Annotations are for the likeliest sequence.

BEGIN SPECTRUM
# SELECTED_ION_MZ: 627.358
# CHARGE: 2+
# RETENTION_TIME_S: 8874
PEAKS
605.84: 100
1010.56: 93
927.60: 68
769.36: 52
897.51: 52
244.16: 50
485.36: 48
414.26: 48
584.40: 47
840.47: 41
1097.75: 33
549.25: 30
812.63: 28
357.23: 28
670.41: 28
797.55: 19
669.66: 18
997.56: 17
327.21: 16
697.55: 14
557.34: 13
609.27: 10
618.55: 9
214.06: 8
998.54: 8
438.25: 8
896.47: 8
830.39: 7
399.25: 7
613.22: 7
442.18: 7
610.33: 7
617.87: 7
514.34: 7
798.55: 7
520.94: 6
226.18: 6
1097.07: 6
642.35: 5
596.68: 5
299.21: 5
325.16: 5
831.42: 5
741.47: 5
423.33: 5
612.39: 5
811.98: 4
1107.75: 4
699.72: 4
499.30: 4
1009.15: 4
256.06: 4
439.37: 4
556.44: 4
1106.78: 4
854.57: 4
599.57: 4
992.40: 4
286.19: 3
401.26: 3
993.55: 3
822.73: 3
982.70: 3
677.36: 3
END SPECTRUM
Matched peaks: y2+ +PK = 244.16, y3+ +L = 357.23, y4+ +G = 414.26, y5+ +A = 485.36, y6+ +V = 584.40, y7+ +I = 697.55, y8+ +D = 812.63, y9+ +D = 927.60, y10++ +L = 520.94, y11+ +G = 1097.75, y11++ = 549.25, b2+ +[+43.0058]-LG = 214.06, b3+ +L = 327.21, b4+ +D = 442.18, b5+ +D = 557.34, b6+ +I = 670.41, b7+ +V = 769.36, b8+ +A = 840.47, b9+ +G = 897.51, b10+ +L = 1010.56, b11+ +P = 1107.75, y2-H2O+ = 226.18, a3+ = 299.21, a6+ = 642.35, a7+ = 741.47, precursor-H2O++ = 618.55
Best candidate: [+43.0058]-LGLDDIVAGLPK
P(correct): 0.90
Monoisotopic mass: 1252.7027 Da
Observed mass: 1252.701 Da

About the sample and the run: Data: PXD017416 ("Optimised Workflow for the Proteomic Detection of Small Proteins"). Sample organism: Bacillus subtilis subsp. subtilis str. 168. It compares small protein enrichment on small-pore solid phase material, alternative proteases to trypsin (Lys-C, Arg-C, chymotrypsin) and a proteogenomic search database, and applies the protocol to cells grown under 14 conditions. Conditions of this sample: strain: 168 trp+; material: cells; extract: Lys-C digest; method: LTQ Orbitrap Elite, CID. The proteins had been digested by trypsin. Fragmentation method: CID. Fragments were measured at unit resolution, so match them within 0.5 m/z.